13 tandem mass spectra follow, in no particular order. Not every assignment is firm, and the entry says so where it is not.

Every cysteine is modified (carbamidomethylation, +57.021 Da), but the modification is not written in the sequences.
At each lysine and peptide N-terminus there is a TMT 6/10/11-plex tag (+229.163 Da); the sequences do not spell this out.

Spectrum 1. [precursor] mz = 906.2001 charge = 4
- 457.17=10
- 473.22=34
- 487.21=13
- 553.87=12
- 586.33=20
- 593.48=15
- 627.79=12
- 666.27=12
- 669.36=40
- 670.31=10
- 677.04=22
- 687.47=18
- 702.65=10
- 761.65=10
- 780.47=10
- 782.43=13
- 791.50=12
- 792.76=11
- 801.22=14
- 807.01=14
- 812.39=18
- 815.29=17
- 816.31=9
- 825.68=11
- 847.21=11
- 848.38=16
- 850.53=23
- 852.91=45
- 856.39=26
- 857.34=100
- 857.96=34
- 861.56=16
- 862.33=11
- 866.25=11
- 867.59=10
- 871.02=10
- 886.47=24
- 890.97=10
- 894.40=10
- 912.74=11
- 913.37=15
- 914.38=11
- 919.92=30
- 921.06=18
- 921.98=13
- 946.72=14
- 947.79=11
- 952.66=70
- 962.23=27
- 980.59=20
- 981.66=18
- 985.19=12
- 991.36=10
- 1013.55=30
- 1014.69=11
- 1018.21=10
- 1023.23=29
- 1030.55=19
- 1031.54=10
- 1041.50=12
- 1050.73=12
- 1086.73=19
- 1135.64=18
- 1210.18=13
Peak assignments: y2 +PK (473.22); y4 +PV (669.36); y15(2+) (962.23); y16(2+) +H (1030.55); y24(3+) (1013.55); b3-98 (487.21); b4-98 (586.33); b4-18 (666.27); b6-98 (812.39); b13-98(2+) (857.96); b17-98(2+) (1086.73); b23-98(3+) (952.66); b12(2+) or y20(3+) (850.53); y4 M+1 (670.31)
ID: TS(ph)SVPEYVYNLHLVENDFVGGRS(ph)PVPK
Est. probability: 0.55
Close rivals: TSS(ph)VPEYVYNLHLVENDFVGGRS(ph)PVPK 0.20; T(ph)SSVPEYVYNLHLVENDFVGGRS(ph)PVPK 0.20
The fragments leave the site open.

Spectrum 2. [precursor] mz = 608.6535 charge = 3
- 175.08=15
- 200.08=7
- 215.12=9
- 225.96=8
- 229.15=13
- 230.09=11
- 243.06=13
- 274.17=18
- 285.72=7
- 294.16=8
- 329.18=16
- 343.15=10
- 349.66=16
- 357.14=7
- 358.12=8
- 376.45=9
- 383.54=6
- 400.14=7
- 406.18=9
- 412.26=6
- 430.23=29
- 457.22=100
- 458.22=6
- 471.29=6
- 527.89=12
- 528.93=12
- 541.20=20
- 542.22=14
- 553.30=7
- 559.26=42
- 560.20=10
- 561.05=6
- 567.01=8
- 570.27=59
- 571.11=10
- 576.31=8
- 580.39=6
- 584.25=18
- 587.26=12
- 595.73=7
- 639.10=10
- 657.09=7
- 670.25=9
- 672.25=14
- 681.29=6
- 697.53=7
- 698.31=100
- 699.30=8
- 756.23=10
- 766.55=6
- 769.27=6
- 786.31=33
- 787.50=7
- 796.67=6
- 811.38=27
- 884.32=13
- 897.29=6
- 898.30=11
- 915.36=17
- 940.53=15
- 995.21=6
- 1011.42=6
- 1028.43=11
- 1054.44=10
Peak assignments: y1 +R (175.08); y2 +V (274.17); y5 +ESS(ph) (657.09); y7 +NL (884.32); b1 +V (329.18); b2 +Q (457.22); b3 +I (570.27); b4 +Q (698.31); b4(2+) (349.66); b5 +L (811.38); b6 +E (940.53); b7 +N (1054.44); b7(2+) (527.89); b8(2+) +L (584.25); y3-98 (343.15); y4-98 (430.23); y5-98 (559.26); y6-98 (672.25); y7-98 (786.31); y8-98 (915.36); y9-98 (1028.43); b3-17 (553.30); b4-17 (681.29); precursor-98(3+) (576.31); y5-98 M+1 (560.20); b3 M+1 (571.11); y7-98 M+1 (787.50)
ID: VQIQLENLESS(ph)VR
Est. probability: 0.75
Close rivals: VQIQLENLES(ph)SVR 0.25
The fragments leave the site open.

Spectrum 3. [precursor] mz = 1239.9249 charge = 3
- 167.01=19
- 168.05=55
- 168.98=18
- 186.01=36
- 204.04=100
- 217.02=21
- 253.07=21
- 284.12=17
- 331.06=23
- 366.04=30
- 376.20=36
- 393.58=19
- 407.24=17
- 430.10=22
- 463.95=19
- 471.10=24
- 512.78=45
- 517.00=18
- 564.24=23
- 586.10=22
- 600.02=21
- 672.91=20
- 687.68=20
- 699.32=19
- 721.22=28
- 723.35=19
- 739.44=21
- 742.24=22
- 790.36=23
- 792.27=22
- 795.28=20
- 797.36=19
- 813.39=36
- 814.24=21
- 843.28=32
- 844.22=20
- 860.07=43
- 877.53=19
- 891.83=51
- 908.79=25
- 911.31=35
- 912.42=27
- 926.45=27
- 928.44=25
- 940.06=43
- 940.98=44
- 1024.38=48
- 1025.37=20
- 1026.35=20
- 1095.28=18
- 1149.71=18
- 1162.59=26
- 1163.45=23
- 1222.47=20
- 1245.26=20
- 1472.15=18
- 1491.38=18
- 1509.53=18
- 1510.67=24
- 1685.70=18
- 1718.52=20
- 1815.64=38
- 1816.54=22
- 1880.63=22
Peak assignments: none made
ID: unassigned

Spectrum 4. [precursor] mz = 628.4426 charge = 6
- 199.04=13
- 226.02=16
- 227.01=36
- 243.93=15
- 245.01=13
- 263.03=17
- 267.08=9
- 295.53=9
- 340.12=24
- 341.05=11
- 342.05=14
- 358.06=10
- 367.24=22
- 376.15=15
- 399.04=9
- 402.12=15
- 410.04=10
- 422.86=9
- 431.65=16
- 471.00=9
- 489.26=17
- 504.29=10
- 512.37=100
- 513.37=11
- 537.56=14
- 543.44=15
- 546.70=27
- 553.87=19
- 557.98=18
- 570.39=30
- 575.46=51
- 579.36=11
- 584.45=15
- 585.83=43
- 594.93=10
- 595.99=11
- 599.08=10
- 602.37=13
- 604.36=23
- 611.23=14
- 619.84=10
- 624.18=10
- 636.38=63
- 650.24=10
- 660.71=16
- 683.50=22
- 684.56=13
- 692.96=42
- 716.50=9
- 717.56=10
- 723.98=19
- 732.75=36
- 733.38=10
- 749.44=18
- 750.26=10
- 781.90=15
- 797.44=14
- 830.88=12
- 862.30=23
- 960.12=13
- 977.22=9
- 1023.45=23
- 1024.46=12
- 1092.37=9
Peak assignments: y1 +K (376.15); y3 +GH (570.39); y4 +L (683.50); y5 +N (797.44); y7 +PE (1023.45); y7(2+) (512.37); y8(2+) +M(ox) (585.83); y9(2+) +T (636.38); y10(2+) +I (692.96); b2 +GD (402.12); b6 (960.12); b8-98 (1092.37); y4 M+1 (684.56); y7 M+1 (1024.46)
ID: GDM(ox)S(ph)DEDDENEFFDAPEIITM(ox)PENLGHK
Est. probability: 0.99
PTMs: oxidation on M3, phosphorylation on S4 and oxidation on M21 | Precursor mass error: -0.9 ppm | Bonds covered: 10 of 27 | Residues the ladder does not order: G1-D2, M3-E6, D7-I18, P22-E23, G26-H27

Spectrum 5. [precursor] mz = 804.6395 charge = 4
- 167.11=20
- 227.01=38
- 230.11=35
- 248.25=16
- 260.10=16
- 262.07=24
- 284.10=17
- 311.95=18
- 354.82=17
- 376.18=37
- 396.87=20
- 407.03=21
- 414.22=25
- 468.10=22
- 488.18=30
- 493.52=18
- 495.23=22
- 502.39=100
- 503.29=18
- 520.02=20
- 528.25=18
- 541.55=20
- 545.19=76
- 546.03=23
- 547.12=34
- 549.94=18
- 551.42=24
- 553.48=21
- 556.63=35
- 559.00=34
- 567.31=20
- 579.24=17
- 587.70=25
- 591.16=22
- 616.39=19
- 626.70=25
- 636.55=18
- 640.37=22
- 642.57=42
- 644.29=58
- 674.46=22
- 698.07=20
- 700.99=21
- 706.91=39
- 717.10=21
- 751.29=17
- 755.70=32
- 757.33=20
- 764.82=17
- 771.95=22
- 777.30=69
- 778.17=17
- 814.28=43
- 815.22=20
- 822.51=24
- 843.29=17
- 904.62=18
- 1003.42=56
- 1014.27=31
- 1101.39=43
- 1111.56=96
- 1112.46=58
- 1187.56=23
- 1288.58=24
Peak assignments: y2 +SR (262.07); y4 +PE (488.18); y5 +G (545.19); y6 +V (644.29); y7 +L (757.33); y8 +G (814.28); y11 +PSL (1111.56); b3 +SYV (579.24); b13(2+) (822.51); b5-98 (777.30); b7-98 (1003.42); b9-98 (1187.56); b10-98 (1288.58); b15-98(2+) (904.62); b7 or b18(2+) (1101.39); y5 M+1 (546.03); b5-98 M+1 (778.17); y8 M+1 (815.22); y11 M+1 (1112.46)
ID: SYVS(ph)EPELATLSGDM(ox)AQPSLGLVGPESR
Est. probability: 0.90
Close rivals: S(ph)YVSEPELATLSGDM(ox)AQPSLGLVGPESR 0.10
The fragments leave the site open.
PTMs: phosphorylation on S4 and oxidation on M15 | Precursor mass error: -0.6 ppm | Bonds covered: 9 of 27 | Residues the ladder does not order: S1-V3, S4-G13, D14-Q17, P18-L20, P25-E26, S27-R28

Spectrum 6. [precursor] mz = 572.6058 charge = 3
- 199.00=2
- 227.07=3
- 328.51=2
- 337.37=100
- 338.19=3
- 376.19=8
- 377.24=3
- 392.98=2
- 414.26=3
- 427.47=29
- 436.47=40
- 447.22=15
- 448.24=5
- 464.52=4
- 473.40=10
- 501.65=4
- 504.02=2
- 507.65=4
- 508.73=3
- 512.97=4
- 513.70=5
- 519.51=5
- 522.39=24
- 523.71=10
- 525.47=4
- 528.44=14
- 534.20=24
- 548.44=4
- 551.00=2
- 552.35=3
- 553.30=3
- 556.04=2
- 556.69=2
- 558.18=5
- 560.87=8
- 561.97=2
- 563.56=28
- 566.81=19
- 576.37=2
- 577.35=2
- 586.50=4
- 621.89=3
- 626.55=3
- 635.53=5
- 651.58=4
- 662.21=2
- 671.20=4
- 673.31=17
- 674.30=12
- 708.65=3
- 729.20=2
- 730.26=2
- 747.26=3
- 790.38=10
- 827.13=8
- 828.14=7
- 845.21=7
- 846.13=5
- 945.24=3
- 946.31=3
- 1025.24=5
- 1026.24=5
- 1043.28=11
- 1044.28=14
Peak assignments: y1 +K (376.19); y2 +A (447.22); y3 +E (576.37); y4 +P (673.31); y4(2+) (337.37); y6(2+) +PT (436.47); y8(2+) +PS (528.44); b5 (845.21); b7 +PT (1043.28); b7(2+) (522.39); b5-98 (747.26); b5-18 (827.13); b7-98(2+) (473.40); b10-98(2+) (621.89); precursor-18(3+) (566.81); y1 M+1 (377.24); y2 M+1 (448.24); b5 M+1 (846.13)
ID: S(ph)PS(ph)PSPTPEAK
Est. probability: 0.85
Close rivals: SPS(ph)PS(ph)PTPEAK 0.10
The fragments leave the site open.
PTMs: phosphorylation on S1 and phosphorylation on S3 | Precursor mass error: -1.8 ppm | Bonds covered: 6 of 10 | Residues the ladder does not order: S1-S3, P4-S5, P6-T7

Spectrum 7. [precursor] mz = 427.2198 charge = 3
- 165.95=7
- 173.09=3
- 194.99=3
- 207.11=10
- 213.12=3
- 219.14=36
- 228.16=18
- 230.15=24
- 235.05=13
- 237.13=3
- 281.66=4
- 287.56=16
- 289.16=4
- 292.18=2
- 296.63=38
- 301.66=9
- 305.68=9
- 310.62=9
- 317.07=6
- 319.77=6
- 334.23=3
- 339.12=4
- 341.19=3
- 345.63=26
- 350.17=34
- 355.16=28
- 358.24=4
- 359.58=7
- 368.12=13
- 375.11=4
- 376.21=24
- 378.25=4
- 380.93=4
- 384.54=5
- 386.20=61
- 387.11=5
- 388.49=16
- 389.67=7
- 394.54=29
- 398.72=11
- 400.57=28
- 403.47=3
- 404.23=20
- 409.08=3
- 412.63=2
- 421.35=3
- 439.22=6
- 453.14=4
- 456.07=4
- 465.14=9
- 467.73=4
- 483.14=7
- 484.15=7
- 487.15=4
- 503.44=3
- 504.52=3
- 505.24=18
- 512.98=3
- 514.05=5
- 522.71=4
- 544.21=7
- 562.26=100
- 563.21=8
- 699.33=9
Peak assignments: y1 +K (376.21); y2 +E (505.24); y3 +G (562.26); y4 +H (699.33); y4(2+) (350.17); y5(2+) +P (398.72); b1 +S (317.07); b5(2+) (388.49); b2-98 (386.20); b3-98 (483.14); b4-98(2+) (310.62); b5-98(2+) (339.12); precursor-98(3+) (394.54); b2-98 M+1 (387.11)
ID: SS(ph)PHGEK
Est. probability: 0.80
Close rivals: S(ph)SPHGEK 0.20
The fragments leave the site open.

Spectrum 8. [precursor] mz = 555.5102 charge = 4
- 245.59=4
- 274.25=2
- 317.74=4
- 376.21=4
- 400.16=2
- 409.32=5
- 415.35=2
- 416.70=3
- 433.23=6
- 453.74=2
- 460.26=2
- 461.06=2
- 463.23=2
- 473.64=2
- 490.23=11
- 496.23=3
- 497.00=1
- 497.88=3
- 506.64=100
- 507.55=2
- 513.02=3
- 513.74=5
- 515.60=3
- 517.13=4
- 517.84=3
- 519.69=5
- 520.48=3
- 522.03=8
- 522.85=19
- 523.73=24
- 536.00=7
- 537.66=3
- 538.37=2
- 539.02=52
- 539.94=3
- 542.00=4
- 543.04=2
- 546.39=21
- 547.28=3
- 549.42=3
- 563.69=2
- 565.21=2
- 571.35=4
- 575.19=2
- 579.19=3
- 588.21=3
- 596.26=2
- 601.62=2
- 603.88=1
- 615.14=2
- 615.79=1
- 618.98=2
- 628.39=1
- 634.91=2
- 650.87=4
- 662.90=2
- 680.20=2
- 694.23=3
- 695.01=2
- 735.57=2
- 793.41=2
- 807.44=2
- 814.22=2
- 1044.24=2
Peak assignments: none made
ID: unknown

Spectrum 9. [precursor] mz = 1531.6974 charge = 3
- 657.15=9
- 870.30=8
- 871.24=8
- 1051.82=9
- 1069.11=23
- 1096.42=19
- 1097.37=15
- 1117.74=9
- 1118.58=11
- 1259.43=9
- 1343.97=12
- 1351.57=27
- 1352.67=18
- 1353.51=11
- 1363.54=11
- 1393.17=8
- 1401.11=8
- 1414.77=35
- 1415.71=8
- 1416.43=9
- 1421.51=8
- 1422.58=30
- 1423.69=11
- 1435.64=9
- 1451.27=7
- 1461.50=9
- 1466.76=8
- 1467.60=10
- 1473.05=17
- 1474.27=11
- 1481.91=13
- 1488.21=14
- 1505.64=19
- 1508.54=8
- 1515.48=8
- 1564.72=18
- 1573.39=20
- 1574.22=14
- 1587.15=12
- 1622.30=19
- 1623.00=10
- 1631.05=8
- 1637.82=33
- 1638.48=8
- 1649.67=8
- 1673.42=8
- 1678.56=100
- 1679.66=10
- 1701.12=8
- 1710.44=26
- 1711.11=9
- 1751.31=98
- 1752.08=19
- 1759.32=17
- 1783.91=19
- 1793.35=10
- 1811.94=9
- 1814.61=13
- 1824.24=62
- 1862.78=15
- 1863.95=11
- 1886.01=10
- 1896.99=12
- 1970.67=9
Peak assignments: none made
ID: none found

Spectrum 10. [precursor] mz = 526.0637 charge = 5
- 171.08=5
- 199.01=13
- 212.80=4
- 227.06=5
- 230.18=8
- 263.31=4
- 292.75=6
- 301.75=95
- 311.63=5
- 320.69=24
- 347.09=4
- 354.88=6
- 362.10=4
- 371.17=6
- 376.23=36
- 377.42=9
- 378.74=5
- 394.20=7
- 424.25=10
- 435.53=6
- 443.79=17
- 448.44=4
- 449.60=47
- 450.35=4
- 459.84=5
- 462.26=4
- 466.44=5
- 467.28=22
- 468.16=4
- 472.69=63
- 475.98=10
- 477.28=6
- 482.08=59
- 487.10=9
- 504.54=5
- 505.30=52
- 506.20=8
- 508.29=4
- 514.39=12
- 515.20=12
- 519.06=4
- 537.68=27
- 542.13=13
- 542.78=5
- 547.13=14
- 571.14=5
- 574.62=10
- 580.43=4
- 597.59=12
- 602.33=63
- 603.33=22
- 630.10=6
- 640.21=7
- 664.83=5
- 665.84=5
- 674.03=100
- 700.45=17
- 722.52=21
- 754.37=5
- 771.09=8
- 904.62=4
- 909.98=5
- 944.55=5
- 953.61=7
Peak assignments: y1 +K (376.23); y2 +E (505.30); y3 +P (602.33); y3(2+) (301.75); b2 +GH (424.25); b4 +TD (640.21); b4(2+) (320.69); b8(2+) (542.13); b13(3+) (547.13); b11-98(2+) (674.03); b11-98(3+) (449.60); b12-98(2+) (722.52); b13-98(2+) (771.09); b12-98(3+) or b11(3+) (482.08); y1 M+1 (377.42); y2 M+1 (506.20); y3 M+1 (603.33)
ID: GHTDTEGRPPS(ph)PPPTSTPEK
Est. probability: 0.85
Close rivals: GHTDTEGRPPSPPPTST(ph)PEK 0.05
The fragments leave the site open.
PTMs: phosphorylation on S11 | Precursor mass error: -0.8 ppm | Bonds covered: 7 of 19 | Residues the ladder does not order: G1-H2, T3-D4, T5-R8, P9-P13, P14-T17

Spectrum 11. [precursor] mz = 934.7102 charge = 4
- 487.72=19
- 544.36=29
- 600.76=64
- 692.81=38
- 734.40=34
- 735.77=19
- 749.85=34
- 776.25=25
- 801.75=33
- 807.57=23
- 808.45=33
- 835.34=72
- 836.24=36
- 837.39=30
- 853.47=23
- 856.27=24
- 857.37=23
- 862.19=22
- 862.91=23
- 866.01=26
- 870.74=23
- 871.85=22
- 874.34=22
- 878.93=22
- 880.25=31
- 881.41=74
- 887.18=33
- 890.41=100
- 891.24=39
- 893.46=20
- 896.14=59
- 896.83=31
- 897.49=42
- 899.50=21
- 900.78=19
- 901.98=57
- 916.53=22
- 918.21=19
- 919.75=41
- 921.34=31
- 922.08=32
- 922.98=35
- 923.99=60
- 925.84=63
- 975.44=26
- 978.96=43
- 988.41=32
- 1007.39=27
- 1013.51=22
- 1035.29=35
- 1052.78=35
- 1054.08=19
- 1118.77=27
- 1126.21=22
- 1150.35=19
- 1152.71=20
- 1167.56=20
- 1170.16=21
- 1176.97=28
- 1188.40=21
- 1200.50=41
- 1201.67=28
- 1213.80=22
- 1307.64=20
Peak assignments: none made
ID: no confident match

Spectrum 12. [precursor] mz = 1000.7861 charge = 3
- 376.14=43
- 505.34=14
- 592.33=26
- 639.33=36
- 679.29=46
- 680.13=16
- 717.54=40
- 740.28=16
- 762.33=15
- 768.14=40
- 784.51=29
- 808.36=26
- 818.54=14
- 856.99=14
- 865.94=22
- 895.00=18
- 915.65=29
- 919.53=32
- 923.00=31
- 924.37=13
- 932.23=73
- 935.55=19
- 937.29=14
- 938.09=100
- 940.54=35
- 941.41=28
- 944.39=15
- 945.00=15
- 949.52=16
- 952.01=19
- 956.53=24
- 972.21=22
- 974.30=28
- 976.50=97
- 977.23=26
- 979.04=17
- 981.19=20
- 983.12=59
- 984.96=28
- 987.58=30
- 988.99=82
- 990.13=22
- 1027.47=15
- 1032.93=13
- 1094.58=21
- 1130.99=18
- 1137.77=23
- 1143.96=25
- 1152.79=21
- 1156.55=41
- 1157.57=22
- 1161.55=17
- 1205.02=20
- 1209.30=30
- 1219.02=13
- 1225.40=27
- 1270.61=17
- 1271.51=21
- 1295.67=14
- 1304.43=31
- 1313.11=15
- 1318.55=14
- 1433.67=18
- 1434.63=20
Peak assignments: y1 +K (376.14); y2 +E (505.34); y3 +S (592.33); y4 +S (679.29); y5 +E (808.36); y6 +E (937.29); y11(2+) (784.51); y12(2+) +Y (865.94); y13(2+) +N (923.00); y14(2+) +E (987.58); y17(2+) +SLS (1130.99); b4 (639.33); b5 +T (740.28); b7 +SL (940.54); b8 +S (1027.47); b9 +E (1156.55); b10 +N (1270.61); b11 +Y (1433.67); b11(2+) (717.54); b12(2+) +T (768.14); b15(2+) +CS(ph)D (988.99); b18(2+) +SEE (1161.55); b19(2+) +S (1205.02); b21(2+) +SE (1313.11); y4 M+1 (680.13); b9 M+1 (1157.57); b11 M+1 (1434.63)
ID: VNPVTSLSENYTCS(ph)DSEESSEK
Est. probability: 0.70
Close rivals: VNPVTSLSENYTCSDS(ph)EESSEK 0.20
The fragments leave the site open.

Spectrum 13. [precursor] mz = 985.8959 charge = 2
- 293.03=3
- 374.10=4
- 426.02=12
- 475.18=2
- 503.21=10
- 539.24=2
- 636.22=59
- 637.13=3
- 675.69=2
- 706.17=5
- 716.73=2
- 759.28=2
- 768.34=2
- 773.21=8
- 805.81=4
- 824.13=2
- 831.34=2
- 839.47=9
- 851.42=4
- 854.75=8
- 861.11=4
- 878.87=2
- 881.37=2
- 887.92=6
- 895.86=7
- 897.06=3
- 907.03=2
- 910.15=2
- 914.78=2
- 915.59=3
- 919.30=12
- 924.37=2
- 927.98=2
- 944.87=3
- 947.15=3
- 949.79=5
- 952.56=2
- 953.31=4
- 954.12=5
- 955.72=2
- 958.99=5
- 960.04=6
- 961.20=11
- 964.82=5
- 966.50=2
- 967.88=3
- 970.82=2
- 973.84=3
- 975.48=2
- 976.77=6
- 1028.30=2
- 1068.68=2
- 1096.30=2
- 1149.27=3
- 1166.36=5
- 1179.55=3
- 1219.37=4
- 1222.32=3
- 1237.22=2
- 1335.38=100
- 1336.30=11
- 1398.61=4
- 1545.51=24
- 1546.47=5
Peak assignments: none made
ID: no reliable match

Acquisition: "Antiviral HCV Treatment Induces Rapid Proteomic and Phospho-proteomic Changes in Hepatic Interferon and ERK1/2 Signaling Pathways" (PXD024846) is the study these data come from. Organism(s): Homo sapiens. Instrument of acquisition: Orbitrap Fusion. The fragment scans are low resolution (about ±0.5 m/z).